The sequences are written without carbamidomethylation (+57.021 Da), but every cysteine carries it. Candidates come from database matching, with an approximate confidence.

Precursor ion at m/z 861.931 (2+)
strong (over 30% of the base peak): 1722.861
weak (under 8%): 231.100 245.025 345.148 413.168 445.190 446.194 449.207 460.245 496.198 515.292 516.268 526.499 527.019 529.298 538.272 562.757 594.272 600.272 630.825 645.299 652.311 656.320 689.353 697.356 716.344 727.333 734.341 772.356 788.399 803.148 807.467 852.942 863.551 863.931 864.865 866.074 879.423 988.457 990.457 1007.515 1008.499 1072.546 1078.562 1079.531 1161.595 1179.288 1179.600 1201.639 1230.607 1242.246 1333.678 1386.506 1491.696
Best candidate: TLDDVTAKLDNFDQK (firm, 99%)
Mods: none
Molecular formula: C74H119N19O28
Intensity explained: 55%
Fragment assignments:
ion	m/z
y7+	879.423
y8+	1007.515
y9+	1078.562
y10+	1179.600
y12++	697.356
b4+	445.190
b6+	645.299
b7+	716.344
b10+	1072.546
b12+	1333.678
y10-H2O+	1161.595
y11-H2O++	630.825
y13-NH3+	1491.696
p-H2O++	852.942
p+	1722.861

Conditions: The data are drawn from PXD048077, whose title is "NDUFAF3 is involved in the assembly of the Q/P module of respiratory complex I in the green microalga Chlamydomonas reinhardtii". The sample material stems from Chlamydomonas reinhardtii. Sample conditions: material: purified mitochondria; extract: immunoprecipitation eluate. Digested with trypsin. Mass spectrometer: Q Exactive.